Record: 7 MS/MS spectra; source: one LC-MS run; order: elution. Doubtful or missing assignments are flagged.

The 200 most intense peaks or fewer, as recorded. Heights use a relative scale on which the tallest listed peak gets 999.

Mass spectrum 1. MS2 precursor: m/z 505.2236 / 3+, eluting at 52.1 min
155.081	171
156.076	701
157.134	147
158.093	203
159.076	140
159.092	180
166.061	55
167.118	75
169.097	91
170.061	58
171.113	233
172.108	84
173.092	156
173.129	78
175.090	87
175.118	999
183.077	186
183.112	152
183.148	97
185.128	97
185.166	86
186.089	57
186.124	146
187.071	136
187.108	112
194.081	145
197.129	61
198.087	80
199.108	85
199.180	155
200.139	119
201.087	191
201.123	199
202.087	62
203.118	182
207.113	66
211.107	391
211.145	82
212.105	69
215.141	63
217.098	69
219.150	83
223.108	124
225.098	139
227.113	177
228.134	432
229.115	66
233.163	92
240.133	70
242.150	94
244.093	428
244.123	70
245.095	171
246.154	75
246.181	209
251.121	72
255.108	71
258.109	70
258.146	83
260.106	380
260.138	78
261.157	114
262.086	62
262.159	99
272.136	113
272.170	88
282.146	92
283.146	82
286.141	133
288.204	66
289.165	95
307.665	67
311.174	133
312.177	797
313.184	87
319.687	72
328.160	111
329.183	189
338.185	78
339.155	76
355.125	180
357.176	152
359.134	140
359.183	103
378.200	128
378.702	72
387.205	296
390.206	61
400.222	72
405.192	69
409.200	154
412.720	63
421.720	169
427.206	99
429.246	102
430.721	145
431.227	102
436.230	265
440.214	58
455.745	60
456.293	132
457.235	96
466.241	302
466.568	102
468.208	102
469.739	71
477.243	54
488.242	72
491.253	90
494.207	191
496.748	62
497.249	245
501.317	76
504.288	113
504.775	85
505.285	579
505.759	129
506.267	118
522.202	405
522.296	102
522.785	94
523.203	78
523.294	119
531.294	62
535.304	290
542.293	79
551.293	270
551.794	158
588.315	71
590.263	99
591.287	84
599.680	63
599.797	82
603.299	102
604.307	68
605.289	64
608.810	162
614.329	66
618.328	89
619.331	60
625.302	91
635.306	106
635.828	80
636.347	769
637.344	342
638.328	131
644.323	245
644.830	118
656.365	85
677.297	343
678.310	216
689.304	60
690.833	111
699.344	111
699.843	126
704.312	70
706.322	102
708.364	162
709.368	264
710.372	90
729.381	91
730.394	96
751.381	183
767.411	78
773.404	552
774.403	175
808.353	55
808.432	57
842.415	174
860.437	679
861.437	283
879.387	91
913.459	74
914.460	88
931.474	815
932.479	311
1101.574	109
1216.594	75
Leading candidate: PM(+15.99)NYLAMSYDHR
Confidence in the match: almost certain, 98%
Peak assignments: y(1) (175.12), y(2) (312.18), b(4) (522.20), y(5) (677.30), y(1)-NH3 (158.09), a(4) (494.21), y(3)-H2O (409.20), b(3) (359.13), b(6) (706.32), y(4) (590.26), y(3) (427.21), y(7) (879.39), y(2)+i (313.18), b(4)+i (523.20), y(5)²⁺ (339.16), a(2) (217.10), b(6)-NH3 (689.30), y(6) (808.35)

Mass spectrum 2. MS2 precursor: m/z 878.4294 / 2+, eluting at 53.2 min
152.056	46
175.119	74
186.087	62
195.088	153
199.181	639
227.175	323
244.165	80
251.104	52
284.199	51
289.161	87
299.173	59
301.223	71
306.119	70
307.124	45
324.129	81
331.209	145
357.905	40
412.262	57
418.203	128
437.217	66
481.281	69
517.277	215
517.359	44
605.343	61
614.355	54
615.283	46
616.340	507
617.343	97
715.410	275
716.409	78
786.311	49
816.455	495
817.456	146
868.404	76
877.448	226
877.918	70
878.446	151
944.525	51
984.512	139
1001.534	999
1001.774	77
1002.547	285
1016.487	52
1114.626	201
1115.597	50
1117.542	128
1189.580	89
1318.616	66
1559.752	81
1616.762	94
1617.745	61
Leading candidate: HGELEATLAEQEDGVR selected as M+2
Confidence in the match: highly likely, 90%
Peak assignments: b(2) (195.09), y(3) (331.21), y(10) (1117.54), y(15) (1616.76), b(3) (324.13), y(14) (1559.75), p-H2O²⁺ (868.40), y(1) (175.12), b(3)-H2O (306.12), b(4) (437.22), y(9) (1016.49)

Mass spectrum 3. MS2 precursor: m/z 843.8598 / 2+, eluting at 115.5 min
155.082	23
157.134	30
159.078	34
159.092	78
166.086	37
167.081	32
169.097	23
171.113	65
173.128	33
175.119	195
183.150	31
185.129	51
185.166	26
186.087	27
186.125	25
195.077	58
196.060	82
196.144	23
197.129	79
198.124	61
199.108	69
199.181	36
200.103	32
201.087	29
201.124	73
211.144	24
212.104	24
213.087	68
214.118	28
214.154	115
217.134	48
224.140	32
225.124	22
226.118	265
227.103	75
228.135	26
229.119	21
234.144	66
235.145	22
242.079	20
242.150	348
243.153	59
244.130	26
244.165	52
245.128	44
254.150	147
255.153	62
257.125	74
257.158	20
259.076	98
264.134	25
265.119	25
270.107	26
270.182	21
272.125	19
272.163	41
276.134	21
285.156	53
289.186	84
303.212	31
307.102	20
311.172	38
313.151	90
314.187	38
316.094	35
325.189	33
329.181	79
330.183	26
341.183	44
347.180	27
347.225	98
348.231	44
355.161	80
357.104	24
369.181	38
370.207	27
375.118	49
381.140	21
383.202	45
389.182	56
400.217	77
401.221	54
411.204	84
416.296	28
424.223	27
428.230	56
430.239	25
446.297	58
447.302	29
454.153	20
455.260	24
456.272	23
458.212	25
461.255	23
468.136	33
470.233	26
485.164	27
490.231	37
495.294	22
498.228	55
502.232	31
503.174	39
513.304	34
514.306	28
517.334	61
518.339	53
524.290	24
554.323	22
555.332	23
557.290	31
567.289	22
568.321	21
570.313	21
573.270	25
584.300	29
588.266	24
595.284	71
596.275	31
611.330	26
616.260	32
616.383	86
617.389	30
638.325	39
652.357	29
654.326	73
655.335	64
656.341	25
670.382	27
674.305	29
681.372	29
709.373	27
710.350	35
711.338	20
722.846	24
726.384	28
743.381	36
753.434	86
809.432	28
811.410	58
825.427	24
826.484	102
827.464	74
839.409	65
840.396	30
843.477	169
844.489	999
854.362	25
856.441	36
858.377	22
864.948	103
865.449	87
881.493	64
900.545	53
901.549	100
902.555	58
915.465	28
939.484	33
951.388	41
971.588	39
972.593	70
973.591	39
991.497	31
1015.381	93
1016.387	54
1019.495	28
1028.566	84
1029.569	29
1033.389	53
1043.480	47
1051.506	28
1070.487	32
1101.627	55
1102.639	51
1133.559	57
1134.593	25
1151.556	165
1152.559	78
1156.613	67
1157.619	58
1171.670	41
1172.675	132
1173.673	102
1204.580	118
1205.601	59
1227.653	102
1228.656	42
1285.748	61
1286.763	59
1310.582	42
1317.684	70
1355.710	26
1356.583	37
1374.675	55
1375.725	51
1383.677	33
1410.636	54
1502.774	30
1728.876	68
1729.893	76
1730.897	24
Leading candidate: EM(+15.99)GSDPDREPPFFF
Confidence in the match: more likely than not, 80%
Peak assignments: y(9) (1151.56), b(2)-H2O (259.08), b(9)-H2O (1015.38), y(2) (313.15), y(9)+i (1152.56), y(5) (654.33), b(2)-CH4SO (213.09), y(5)+i (655.34), y(9)-H2O (1133.56), y(12) (1410.64), b(9)-H2O+i (1016.39), b(9) (1033.39), y(1) (166.09), b(3)-H2O (316.09), y(7) (939.48), y(7)²⁺ (470.23), b(3)-CH4SO (270.11), y(5)+2i (656.34)

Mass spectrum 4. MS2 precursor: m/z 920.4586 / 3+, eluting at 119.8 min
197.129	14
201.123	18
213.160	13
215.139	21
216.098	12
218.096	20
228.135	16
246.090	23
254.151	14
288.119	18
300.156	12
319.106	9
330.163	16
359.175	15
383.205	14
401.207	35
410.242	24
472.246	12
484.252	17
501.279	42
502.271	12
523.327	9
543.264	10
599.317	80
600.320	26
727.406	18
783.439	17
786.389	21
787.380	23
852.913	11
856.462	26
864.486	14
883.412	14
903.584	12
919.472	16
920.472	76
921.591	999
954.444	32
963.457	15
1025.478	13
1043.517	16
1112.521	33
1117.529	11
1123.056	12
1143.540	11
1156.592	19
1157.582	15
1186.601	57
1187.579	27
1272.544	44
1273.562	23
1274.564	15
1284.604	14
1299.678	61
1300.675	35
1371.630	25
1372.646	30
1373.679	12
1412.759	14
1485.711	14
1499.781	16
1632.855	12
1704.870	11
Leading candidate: ITDAIAAVDGQAFLTDNWEKPPTER selected as M+1
Confidence in the match: highly likely, 90%
Peak assignments: y(5) (599.32), b(4) (401.21), y(11) (1372.65), y(5)+i (600.32), y(7) (856.46), b(2) (215.14), y(9) (1156.59), int. TDA (288.12), y(6) (727.41), y(4)-H2O (484.25), y(18)-NH3²⁺ (1043.52), b(3) (330.16), y(12) (1485.71), b(2)-H2O (197.13), y(20)²⁺ (1123.06), y(4) (502.27), y(5)²⁺ (300.16)

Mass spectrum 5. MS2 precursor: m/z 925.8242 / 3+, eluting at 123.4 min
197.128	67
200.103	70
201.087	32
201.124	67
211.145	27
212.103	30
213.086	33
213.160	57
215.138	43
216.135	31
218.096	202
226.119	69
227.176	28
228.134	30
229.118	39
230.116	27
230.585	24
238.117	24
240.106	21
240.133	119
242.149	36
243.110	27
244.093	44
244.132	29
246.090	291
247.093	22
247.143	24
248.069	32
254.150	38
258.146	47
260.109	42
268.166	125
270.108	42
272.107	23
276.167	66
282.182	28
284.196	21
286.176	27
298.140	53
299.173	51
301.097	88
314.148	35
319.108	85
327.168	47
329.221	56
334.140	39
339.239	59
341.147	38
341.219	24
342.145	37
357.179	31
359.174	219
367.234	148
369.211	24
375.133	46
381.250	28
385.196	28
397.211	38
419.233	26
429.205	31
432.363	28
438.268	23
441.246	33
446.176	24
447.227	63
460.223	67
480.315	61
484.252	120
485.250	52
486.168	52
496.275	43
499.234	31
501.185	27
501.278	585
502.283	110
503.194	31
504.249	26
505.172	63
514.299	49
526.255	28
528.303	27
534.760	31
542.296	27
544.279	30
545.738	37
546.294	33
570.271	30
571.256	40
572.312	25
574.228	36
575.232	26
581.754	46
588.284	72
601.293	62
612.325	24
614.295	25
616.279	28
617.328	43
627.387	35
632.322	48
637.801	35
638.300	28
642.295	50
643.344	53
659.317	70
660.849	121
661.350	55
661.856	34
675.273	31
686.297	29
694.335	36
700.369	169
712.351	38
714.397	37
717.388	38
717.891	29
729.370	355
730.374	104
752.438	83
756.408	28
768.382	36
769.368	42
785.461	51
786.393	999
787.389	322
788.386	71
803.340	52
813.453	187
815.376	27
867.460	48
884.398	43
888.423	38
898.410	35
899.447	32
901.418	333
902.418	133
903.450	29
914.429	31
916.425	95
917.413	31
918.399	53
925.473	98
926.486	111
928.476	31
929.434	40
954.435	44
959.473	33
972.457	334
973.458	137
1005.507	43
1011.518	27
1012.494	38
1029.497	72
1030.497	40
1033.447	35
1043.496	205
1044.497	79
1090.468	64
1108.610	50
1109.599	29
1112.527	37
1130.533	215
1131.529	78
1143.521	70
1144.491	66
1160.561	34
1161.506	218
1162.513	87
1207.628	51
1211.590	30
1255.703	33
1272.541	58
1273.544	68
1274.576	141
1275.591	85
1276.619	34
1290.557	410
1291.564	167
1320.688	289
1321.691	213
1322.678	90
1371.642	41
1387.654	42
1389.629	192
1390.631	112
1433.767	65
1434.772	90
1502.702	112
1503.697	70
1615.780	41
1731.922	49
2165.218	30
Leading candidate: ISGVSN(+0.98)GNAQIANILPDQIDHIEVVR selected as M+2
Confidence in the match: more likely than not, 70%
Next best: ISGVSNGN(+0.98)AQIANILPDQIDHIEVVR selected as M+2 (less likely, 10%)
Peak assignments under the best match: y(11) (1320.69), y(11)+i (1321.69), y(11)²⁺ (660.85), b(3)-H2O (240.13), b(14)-H2O (1322.68), y(12)+i (1434.77), y(6) (752.44), b(2) (201.12), y(12) (1433.77), y(11)²⁺+i (661.35), y(9) (1108.61), y(15) (1731.92), y(7) (867.46), b(3) (258.15), b(10) (929.43), y(12)²⁺ (717.39), y(11)²⁺+2i (661.86), y(9)-NH3²⁺ (546.29), y(12)²⁺+i (717.89), y(10)²⁺ (612.33)

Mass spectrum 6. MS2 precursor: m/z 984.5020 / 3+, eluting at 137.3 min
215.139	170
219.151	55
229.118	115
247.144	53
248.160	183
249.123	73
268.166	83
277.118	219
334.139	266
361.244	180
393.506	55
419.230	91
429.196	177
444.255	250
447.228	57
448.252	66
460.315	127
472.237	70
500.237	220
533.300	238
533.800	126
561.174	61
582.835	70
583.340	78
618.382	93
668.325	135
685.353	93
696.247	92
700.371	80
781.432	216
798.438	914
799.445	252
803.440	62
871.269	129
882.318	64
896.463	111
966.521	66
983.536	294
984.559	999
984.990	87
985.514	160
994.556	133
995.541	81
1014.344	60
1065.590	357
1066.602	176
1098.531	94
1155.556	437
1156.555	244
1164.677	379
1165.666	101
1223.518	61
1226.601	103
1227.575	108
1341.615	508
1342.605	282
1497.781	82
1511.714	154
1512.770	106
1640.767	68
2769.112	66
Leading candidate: DLEAAK(+58.01)IPVAVFEGINAGDSDYSAVITK
Confidence in the match: more likely than not, 75%
Peak assignments: y(11) (1155.56), int. FEG (334.14), y(11)+i (1156.56), b(5) (500.24), y(7) (781.43), y(2) (248.16), y(3) (361.24), b(4) (429.20), b(6)-H2O (668.33), y(4) (460.32), b(2) (229.12), b(8) (896.46), y(12) (1226.60), b(11) (1165.67), y(10) (1098.53), y(6) (618.38), int. PVA (268.17), b(9) (995.54), a(5) (472.24)

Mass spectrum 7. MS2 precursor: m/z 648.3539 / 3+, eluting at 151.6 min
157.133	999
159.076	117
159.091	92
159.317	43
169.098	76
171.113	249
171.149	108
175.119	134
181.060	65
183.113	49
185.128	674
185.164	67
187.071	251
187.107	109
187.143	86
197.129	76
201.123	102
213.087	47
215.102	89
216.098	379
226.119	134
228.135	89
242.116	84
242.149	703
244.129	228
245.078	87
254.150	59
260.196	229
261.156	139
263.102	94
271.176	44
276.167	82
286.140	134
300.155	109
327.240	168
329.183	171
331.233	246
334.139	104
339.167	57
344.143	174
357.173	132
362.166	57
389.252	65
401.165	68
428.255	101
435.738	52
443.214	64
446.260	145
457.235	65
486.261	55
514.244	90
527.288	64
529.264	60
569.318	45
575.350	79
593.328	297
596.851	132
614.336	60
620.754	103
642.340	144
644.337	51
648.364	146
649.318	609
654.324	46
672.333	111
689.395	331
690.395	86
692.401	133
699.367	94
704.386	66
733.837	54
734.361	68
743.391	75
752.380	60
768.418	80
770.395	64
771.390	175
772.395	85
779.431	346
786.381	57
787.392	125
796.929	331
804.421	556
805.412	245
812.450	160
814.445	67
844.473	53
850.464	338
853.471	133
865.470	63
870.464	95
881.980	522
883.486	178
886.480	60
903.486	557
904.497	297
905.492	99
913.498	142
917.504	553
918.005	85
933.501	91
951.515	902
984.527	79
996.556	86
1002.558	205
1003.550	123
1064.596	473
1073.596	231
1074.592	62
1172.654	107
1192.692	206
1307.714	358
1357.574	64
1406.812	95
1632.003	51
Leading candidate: SQLVDEVVAVVN(+0.98)NSVITR
Confidence in the match: almost certain, 98%
Peak assignments: y(8) (903.49), y(7) (804.42), b(2) (216.10), y(6) (689.40), y(8)+i (904.50), y(10) (1073.60), y(9) (1002.56), b(7) (771.39), b(3) (329.18), p-H2O³⁺ (642.34), y(1) (175.12), y(7)-NH3 (787.39), y(11) (1172.65), b(4) (428.26), b(8) (870.46), y(6)+i (690.40), b(7)+i (772.40), y(2) (276.17), y(5) (575.35), a(7) (743.39), y(3) (389.25), int. VDEV (443.21), y(10)+i (1074.59)

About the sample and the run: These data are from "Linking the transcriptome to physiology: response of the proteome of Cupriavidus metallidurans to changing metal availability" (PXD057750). Source organism: Cupriavidus metallidurans CH34. Sample conditions: medium: Tris-buffered mineral salt medium with sodium gluconate. For digestion, trypsin was used. The measurements used Orbitrap Exploris 480 as the mass spectrometer and HCD for fragmentation.